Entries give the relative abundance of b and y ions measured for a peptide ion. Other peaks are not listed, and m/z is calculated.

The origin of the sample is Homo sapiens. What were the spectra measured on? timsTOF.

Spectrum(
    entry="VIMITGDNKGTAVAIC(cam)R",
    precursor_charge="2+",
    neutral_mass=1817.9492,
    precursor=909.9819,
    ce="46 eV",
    peak_list=[(344.200, 52.6, "b3"), (457.284, 57.9, "b4"), (519.271, 92.6, "y4"), (689.376, 56.8, "y6"), (730.380, 100.0, "b7"), (844.423, 46.3, "b8"), (847.445, 45.3, "y8"), (1089.583, 35.8, "y10"), (1261.632, 25.3, "y12"), (1362.679, 24.2, "y13"), (1484.814, 100.0, "b15")]
)

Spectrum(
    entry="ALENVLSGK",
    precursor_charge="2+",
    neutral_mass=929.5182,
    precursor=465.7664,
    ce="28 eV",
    peak_list=[(291.166, 53.2, "y3"), (404.250, 47.9, "y4"), (503.319, 28.7, "y5"), (527.282, 20.8, "b5"), (617.362, 22.3, "y6"), (640.366, 16.6, "b6"), (746.404, 100.0, "y7"), (859.488, 29.1, "y8")]
)

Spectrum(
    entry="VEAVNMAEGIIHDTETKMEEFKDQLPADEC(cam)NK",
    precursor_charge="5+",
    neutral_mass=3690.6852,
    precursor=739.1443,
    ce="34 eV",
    peak_list=[(300.155, 42.3, "b3"), (513.267, 36.9, "b5"), (736.293, 34.2, "y6"), (833.346, 100.0, "y7"), (927.406, 48.7, "y15++"), (1074.488, 54.1, "y9")]
)

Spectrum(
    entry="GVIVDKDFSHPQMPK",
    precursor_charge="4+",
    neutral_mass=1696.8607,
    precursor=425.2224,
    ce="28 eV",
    peak_list=[(244.166, 42.2, "y2"), (375.206, 100.0, "y3"), (486.242, 92.2, "y8++"), (549.783, 62.1, "b10++"), (600.317, 62.9, "y5"), (607.803, 51.7, "y10++"), (665.316, 93.1, "y11++"), (737.376, 30.2, "y6"), (824.408, 47.4, "y7"), (971.477, 44.0, "y8"), (1086.504, 41.4, "y9")]
)

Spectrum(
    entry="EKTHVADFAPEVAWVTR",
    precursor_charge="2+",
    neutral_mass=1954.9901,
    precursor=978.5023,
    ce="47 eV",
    peak_list=[(496.251, 100.0, "b4"), (595.320, 66.7, "b5"), (666.357, 93.9, "b6"), (731.420, 100.0, "y6"), (781.384, 83.3, "b7"), (957.515, 13.6, "y8"), (999.489, 81.8, "b9"), (1028.552, 81.8, "y9"), (1175.621, 31.8, "y10"), (1290.648, 74.2, "y11"), (1361.685, 60.6, "y12"), (1395.690, 68.2, "b13")]
)

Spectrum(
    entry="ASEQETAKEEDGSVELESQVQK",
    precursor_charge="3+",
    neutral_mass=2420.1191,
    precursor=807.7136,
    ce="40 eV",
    peak_list=[(275.171, 31.5, "y2"), (374.240, 43.2, "y3"), (416.178, 34.0, "b4"), (502.298, 17.9, "y4"), (545.220, 51.9, "b5"), (589.330, 43.2, "y5"), (609.760, 51.9, "b11++"), (638.270, 61.7, "b12++"), (646.268, 22.8, "b6"), (681.786, 98.8, "b13++"), (717.305, 34.6, "b7"), (718.373, 75.3, "y6"), (731.321, 11.7, "b14++"), (831.457, 100.0, "y7"), (845.400, 21.0, "b8"), (938.960, 46.3, "y17++"), (960.500, 5.6, "y8"), (1003.482, 35.2, "y18++"), (1059.568, 25.3, "y9"), (1067.511, 67.3, "y19++"), (1103.485, 69.1, "b10"), (1146.600, 24.1, "y10"), (1218.512, 29.6, "b11"), (1362.566, 13.0, "b13")]
)

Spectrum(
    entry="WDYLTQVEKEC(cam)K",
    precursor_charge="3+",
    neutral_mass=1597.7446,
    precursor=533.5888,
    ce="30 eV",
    peak_list=[(302.114, 51.1, "b2"), (307.143, 93.2, "y2"), (396.700, 60.2, "y6++"), (436.186, 53.4, "y3"), (465.177, 39.8, "b3"), (511.253, 91.0, "y8++"), (564.281, 53.4, "y4"), (567.795, 75.9, "y9++"), (649.326, 100.0, "y10++"), (693.324, 49.6, "y5"), (706.840, 74.4, "y11++"), (792.392, 36.8, "y6"), (807.367, 24.1, "b6"), (906.436, 43.6, "b7"), (920.451, 32.3, "y7"), (1021.498, 34.6, "y8"), (1134.582, 31.6, "y9")]
)

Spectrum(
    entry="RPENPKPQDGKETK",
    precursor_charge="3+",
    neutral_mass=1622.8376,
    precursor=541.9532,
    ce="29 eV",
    peak_list=[(248.160, 11.6, "y2"), (254.161, 25.5, "b2"), (361.701, 26.7, "b6++"), (377.203, 28.7, "y3"), (383.204, 54.6, "b3"), (410.227, 35.4, "b7++"), (451.733, 23.9, "y8++"), (497.247, 100.0, "b4"), (531.770, 37.5, "b9++"), (562.320, 29.1, "y5"), (564.306, 31.1, "y10++"), (594.299, 28.3, "b5"), (624.328, 38.3, "b11++"), (677.346, 22.7, "y6"), (688.849, 21.9, "b12++"), (722.394, 44.2, "b6"), (805.405, 22.7, "y7"), (902.458, 54.6, "y8"), (1127.605, 23.1, "y10")]
)

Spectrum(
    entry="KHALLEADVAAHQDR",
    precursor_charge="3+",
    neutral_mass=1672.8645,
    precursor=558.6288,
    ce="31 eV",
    peak_list=[(266.161, 43.4, "b2"), (278.135, 53.1, "y4++"), (337.198, 41.1, "b3"), (346.708, 5.1, "b6++"), (418.204, 50.3, "y3"), (439.740, 61.7, "b8++"), (450.282, 24.6, "b4"), (491.739, 53.7, "y9++"), (555.263, 100.0, "y4"), (556.260, 58.3, "y10++"), (563.366, 72.0, "b5"), (612.802, 66.3, "y11++"), (626.300, 96.0, "y5"), (669.344, 42.3, "y12++"), (692.409, 54.3, "b6"), (697.338, 97.1, "y6"), (704.863, 37.7, "y13++"), (750.384, 24.0, "b14++"), (763.446, 5.1, "b7"), (773.392, 32.6, "y14++"), (796.406, 49.7, "y7"), (878.473, 69.1, "b8"), (911.433, 42.3, "y8"), (977.541, 22.9, "b9"), (982.470, 33.7, "y9"), (1111.513, 10.3, "y10"), (1224.597, 16.6, "y11")]
)

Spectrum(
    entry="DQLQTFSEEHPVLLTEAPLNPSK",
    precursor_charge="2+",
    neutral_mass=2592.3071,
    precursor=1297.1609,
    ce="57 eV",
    peak_list=[(445.241, 42.7, "y4"), (485.235, 65.5, "b4"), (586.283, 82.7, "b5"), (655.377, 100.0, "y6"), (726.414, 54.5, "y7"), (956.505, 47.3, "y9"), (1182.673, 26.4, "y11"), (1215.528, 67.3, "b10"), (1378.794, 20.0, "y13")]
)

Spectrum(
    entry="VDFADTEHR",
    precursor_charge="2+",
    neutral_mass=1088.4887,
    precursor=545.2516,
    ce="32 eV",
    peak_list=[(215.103, 26.0, "b2"), (312.178, 21.8, "y2"), (362.171, 30.3, "b3"), (433.208, 19.4, "b4"), (441.220, 29.6, "y3"), (542.268, 39.8, "y4"), (649.283, 20.1, "b6"), (657.295, 42.3, "y5"), (728.332, 100.0, "y6"), (875.401, 81.3, "y7"), (915.384, 18.0, "b8"), (990.428, 59.1, "y8")]
)

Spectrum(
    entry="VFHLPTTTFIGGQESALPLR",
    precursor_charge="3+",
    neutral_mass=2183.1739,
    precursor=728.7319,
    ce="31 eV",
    peak_list=[(384.203, 37.7, "b3"), (385.256, 55.1, "y3"), (449.245, 70.3, "b8++"), (457.259, 33.3, "y8++"), (497.287, 98.5, "b4"), (498.340, 22.5, "y4"), (514.280, 55.1, "y10++"), (522.779, 66.7, "b9++"), (569.377, 66.7, "y5"), (570.822, 63.8, "y11++"), (656.409, 78.3, "y6"), (695.388, 39.1, "b6"), (700.372, 72.5, "b13++"), (764.893, 71.7, "b14++"), (785.452, 100.0, "y7"), (808.409, 52.9, "b15++"), (843.928, 45.7, "b16++"), (897.483, 38.4, "b8"), (969.526, 45.7, "y18++"), (970.532, 40.6, "y9"), (1027.553, 30.4, "y10"), (1044.551, 52.9, "b9"), (1140.637, 42.0, "y11"), (1157.635, 46.4, "b10"), (1214.657, 28.3, "b11"), (1271.678, 18.1, "b12"), (1287.706, 31.9, "y12")]
)

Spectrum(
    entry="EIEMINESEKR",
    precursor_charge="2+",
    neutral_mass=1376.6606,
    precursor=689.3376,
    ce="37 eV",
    peak_list=[(303.214, 60.4, "y2"), (372.177, 79.3, "b3"), (503.217, 19.8, "b4"), (519.289, 100.0, "y4"), (616.301, 32.4, "b5"), (648.331, 20.7, "y5"), (762.374, 71.2, "y6"), (875.458, 72.9, "y7"), (1006.499, 52.2, "y8"), (1135.541, 22.5, "y9")]
)